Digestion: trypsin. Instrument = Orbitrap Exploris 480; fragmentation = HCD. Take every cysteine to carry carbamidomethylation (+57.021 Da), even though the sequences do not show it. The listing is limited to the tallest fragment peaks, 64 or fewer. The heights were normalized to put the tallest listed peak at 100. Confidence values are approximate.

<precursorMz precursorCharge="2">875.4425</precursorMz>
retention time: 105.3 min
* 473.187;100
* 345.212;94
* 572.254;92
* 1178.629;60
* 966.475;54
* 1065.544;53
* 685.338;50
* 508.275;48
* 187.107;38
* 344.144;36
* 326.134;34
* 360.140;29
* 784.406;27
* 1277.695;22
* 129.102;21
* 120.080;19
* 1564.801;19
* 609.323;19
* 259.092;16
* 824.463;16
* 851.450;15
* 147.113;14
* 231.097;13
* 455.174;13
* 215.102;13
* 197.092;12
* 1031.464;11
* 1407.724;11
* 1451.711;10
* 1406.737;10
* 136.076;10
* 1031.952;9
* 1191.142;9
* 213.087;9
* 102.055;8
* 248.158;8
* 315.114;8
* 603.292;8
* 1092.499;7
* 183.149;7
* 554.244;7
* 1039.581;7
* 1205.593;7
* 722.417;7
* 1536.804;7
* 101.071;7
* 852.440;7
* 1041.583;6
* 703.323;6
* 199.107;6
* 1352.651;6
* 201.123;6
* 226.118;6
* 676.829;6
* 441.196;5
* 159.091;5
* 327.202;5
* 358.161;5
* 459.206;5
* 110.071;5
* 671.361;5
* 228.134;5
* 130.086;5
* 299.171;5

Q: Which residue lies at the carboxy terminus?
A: Lysine, written K.

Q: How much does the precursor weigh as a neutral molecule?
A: 1748.870 Da, i.e. (m/z − 1.00728) × 2.

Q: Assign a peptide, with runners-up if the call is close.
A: [Acetyl]-ATEEVLVDEITYPTK (confidence 0.99)

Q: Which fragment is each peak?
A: 102.055 [imm(E)]; 129.102 [y1-18]; 130.086 [y1-17]; 136.076 [imm(Y)]; 147.113 [y1]; 187.107 [a2]; 197.092 [b2-18]; 199.107 [PT internal]; 213.087 [TE-18 internal]; 215.102 [b2]; 231.097 [TE internal]; 248.158 [y2]; 259.092 [EE internal]; 326.134 [b3-18]; 327.202 [y3-18]; 344.144 [b3]; 345.212 [y3]; 358.161 [EEV internal]; 360.140 [TEE internal]; 455.174 [b4-18]; 459.206 [TEEV internal]; 473.187 [b4]; 508.275 [y4]; 554.244 [b5-18]; 572.254 [b5]; 609.323 [y5]; 685.338 [b6]; 784.406 [b7]; 851.450 [y7]; 966.475 [y8]; 1065.544 [y9]; 1178.629 [y10]; 1277.695 [y11]; 1406.737 [y12]

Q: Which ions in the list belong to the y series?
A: y1, y2, y3, y4, y5, y7, y8, y9, y10, y11 and y12.